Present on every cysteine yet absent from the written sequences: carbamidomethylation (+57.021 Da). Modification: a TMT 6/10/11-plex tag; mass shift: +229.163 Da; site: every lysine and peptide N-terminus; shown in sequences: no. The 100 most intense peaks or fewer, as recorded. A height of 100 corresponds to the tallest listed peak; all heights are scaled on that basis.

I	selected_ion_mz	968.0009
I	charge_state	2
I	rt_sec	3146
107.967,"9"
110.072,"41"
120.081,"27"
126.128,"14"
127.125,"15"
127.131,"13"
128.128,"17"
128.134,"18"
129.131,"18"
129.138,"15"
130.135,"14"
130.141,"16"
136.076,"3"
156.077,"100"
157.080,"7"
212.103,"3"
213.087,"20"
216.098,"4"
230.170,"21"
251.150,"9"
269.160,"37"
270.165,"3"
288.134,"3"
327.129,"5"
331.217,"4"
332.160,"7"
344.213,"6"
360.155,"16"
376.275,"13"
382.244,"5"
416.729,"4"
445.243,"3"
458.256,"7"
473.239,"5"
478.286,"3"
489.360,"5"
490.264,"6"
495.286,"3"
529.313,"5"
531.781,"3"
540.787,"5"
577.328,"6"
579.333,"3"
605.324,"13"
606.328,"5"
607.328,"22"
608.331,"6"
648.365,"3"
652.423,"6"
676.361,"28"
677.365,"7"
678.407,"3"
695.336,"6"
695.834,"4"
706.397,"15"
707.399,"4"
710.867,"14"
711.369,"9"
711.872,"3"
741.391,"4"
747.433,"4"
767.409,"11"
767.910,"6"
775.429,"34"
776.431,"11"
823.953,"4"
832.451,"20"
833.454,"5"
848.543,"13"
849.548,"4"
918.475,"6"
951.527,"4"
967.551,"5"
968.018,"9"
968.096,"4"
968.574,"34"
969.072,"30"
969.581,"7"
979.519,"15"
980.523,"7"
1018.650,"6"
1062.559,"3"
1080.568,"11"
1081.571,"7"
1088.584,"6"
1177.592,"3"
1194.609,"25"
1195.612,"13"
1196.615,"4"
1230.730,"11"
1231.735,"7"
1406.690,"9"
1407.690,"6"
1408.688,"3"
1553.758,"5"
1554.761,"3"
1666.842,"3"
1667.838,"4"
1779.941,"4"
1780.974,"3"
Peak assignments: 110.072 (imm(H)), 120.081 (imm(F)), 126.128 (reporter ion), 127.125 (reporter ion), 127.131 (reporter ion), 128.128 (reporter ion), 128.134 (reporter ion), 129.131 (reporter ion), 129.138 (reporter ion), 130.135 (reporter ion), 130.141 (reporter ion), 156.077 (y1), 157.080 (y1 M+1), 212.103 (int(NP)), 213.087 (int(PD)), 216.098 (int(TN)), 230.170 (cleaved tag), 251.150 (y2-H2O), 269.160 (y2), 270.165 (y2 M+1), 327.129 (int(NPD)), 344.213 (b1), 360.155 (int(PDF)), 382.244 (y3), 458.256 (b2), 473.239 (int(PDFI)), 529.313 (y4), 577.328 (a3), 605.324 (b3), 606.328 (b3 M+1), 648.365 (a4), 676.361 (b4), 677.365 (b4 M+1), 741.391 (y6), 747.433 (a5), 775.429 (b5), 776.431 (b5 M+1), 832.451 (b6), 833.454 (b6 M+1), 951.527 (a7), 979.519 (b7), 980.523 (b7 M+1), 1062.559 (b8-H2O), 1080.568 (b8), 1081.571 (b8 M+1), 1177.592 (b9-NH3), 1194.609 (b9), 1195.612 (b9 M+1), 1196.615 (b9 M+2), 1406.690 (b11), 1407.690 (b11 M+1), 1408.688 (b11 M+2), 1553.758 (b12), 1554.761 (b12 M+1), 1666.842 (b13), 1667.838 (b13 M+1)
Candidate: NNFAVGFTNPDFILH
Confidence in the match: 0.99
Not ruled out: nothing close
Mods: only the fixed ones
Formula: C88[13C]4H132N21[15N]O24
Precursor mass error: -0.9 ppm
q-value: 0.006
Specificity: one end was not made by the enzyme

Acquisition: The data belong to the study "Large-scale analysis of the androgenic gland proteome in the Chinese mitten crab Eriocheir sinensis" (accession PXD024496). The sample was obtained from Eriocheir sinensis. Sample details: material: androgenic gland. Protein digestion was performed with trypsin. Acquisition: HCD on Q Exactive HF.